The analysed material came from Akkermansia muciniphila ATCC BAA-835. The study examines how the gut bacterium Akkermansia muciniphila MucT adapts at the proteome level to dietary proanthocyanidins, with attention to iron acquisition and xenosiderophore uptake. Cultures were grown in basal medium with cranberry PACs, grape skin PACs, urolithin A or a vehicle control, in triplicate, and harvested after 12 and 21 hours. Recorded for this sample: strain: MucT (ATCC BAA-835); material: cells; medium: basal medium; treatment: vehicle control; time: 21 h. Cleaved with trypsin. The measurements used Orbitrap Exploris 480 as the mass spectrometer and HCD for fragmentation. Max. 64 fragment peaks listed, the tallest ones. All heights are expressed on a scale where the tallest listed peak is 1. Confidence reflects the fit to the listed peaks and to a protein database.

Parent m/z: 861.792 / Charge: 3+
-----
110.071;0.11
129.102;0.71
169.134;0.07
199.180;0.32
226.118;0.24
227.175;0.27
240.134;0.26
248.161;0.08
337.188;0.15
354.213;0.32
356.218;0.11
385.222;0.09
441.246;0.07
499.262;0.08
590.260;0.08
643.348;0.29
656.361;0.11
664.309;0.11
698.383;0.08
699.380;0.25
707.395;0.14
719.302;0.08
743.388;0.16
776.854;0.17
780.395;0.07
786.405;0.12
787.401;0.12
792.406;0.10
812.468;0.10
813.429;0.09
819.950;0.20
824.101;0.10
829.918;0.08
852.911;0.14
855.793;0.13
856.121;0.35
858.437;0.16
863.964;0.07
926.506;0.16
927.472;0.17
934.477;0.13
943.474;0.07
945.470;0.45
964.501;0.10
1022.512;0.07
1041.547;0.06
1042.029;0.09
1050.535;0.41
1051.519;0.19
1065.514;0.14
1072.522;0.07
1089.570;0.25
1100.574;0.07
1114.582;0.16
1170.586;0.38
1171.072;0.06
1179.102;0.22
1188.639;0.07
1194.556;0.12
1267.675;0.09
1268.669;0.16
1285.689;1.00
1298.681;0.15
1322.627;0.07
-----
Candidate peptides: {"ILEKGDMASPQKPVYNISLNHTK": "75%", "ILEKGDMASPQKPVYNLSLNHTK": "20%"}
These differ only by I and L, which have the same mass.
Measured neutral mass: 2582.354 Da
Fragment ions (first sequence):
110.071  H immonium
129.102  y1-H2O
199.180  a2
226.118  int(PQ)
227.175  b2
248.161  y2
354.213  int(PQK)
356.218  b3
385.222  y3
441.246  int(SPQK)
499.262  y4
643.348  y11++
656.361  b6
699.380  y6
707.395  y12++
743.388  y20+++
786.405  y21+++
787.401  b7
812.468  y7
819.950  y14++
824.101  y22+++
855.793  precursor-H2O+++
856.121  precursor-NH3+++
858.437  b8
926.506  y8
934.477  b17-NH3++
945.470  b9
964.501  y17++
1042.029  y19-NH3++
1050.535  y19++
1089.570  y9
1114.582  y20++
1170.586  b11
1179.102  y21++
1188.639  y10
1267.675  y11-H2O
1268.669  y11-NH3
1285.689  y11
1298.681  b12